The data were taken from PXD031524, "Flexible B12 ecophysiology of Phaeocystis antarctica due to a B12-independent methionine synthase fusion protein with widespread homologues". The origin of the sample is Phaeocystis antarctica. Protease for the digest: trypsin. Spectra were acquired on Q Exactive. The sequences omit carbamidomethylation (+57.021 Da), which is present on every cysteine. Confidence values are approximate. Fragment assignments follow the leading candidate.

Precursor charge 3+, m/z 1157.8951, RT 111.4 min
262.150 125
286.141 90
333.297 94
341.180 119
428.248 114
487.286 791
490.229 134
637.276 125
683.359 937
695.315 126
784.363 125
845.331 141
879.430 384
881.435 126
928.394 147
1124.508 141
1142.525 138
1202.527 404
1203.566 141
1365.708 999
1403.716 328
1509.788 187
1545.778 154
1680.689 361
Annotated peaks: internal-SPT at 286.141, internal-PTAA at 341.180, y_5+ at 487.286, y_13++ at 683.359, internal-PPAQWD at 695.315, b_8+ at 845.331, b_11-H2O+ at 1124.508, b_11+ at 1142.525, y_13+ at 1365.708, y_15+ at 1509.788
Rank 1: FGDFFGSSPTVMFSEIAAAGSPPAQWDALPTAAK
ID confidence: tentative, 60%
Measured neutral mass: 3470.663 Da